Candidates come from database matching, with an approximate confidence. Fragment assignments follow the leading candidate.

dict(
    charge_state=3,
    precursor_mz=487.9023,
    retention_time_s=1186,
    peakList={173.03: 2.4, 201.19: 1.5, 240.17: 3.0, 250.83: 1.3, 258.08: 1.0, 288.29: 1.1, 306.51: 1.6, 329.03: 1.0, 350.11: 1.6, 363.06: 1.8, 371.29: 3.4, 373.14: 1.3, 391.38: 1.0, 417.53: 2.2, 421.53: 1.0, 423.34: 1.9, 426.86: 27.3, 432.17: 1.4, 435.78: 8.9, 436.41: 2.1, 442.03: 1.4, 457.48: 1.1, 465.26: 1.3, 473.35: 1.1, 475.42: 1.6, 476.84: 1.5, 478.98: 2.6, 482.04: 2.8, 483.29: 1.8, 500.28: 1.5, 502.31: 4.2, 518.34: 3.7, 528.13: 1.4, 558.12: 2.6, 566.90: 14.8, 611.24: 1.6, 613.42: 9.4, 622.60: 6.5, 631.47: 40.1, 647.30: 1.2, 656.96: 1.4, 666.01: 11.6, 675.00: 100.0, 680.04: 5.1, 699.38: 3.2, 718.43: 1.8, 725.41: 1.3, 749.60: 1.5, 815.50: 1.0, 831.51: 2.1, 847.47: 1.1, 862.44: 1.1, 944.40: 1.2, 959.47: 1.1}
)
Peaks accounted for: y4 = 518.34, y8^2 = 502.31, y9^2 = 566.90, y10^2 = 631.47, y11^2 = 675.00, y11-H2O^2 = 666.01, a2 = 173.03, precursor-H2O^3 = 482.04
Best candidate: LSEEREAEQQSR (confident)
Modifications: none
Molecular formula: C57H96N20O25
Error: -0.3 ppm
Share of listed intensity explained: 59%
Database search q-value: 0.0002
Neutral mass: 1460.685 Da
Stretches of unproven order: R5-E8, Q9-R12

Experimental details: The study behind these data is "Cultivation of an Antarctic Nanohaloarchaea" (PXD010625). Recorded for this sample: run type: fraction series; organism: Candidatus Nanohaloarchaeum antarcticus with Halorubrum lacusprofundi (enrichment co-culture); material: cells (whole cell protein extract); extract: SDS-PAGE gel slice, in-gel trypsin digest; fraction: gel slice 95-175 kDa. Proteolytic enzyme: trypsin. Instrument = Orbitrap Fusion Lumos. Low-resolution MS/MS; allow 0.5 m/z on fragment masses.